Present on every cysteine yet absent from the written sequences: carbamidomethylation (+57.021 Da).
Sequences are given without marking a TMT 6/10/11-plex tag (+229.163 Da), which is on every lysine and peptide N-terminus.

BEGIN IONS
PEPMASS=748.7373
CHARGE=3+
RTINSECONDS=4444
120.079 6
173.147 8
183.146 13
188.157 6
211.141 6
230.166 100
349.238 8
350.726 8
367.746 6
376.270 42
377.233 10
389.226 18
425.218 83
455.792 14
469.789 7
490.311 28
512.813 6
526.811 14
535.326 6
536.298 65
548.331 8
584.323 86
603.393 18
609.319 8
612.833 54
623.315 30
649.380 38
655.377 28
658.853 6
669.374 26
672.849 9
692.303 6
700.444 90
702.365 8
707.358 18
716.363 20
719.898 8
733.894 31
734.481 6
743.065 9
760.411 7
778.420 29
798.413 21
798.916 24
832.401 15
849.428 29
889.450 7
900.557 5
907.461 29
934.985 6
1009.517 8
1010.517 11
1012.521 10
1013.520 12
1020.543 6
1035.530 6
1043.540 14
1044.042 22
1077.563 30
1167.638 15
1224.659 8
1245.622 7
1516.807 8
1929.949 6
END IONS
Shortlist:
  FKGFNDGLEELCK: high
Modifications: only the fixed ones; Molecular formula: C93[13C]12H165N20[15N]3O28S; Precursor error: -14.6 ppm; Explained intensity: 53%; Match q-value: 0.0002; Neutral mass: 2243.190 Da; Residues whose order the peaks leave open: G3-F4
Assignments:
376.27 → y1+
536.30 → y2+
649.38 → y3+
778.42 → y4+
907.46 → y5+
1020.54 → y6+
1077.56 → y7+
377.23 → b1+
734.48 → b2+
367.75 → b2++
469.79 → b4++
526.81 → b5++
1167.64 → b6+
584.32 → b6++
1224.66 → b7+
612.83 → b7++
669.37 → b8++
733.89 → b9++
798.41 → b10++
760.41 → y4-H2O+
889.45 → y5-H2O+
349.24 → a1+
743.07 → p-NH3+++
120.08 → immonium F
230.17 → tag ion
798.92 → b10++ isotope

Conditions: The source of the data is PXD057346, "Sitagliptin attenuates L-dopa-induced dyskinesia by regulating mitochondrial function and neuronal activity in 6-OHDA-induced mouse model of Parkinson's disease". The sample material stems from Mus musculus. Experimental condition: run type: fraction series; material: striatum; mixed conditions: vehicle + L-dopa and sitagliptin + L-dopa; fraction: fraction 11. The enzyme used for digestion was trypsin. Fragmentation: HCD; instrument: Orbitrap Exploris 240.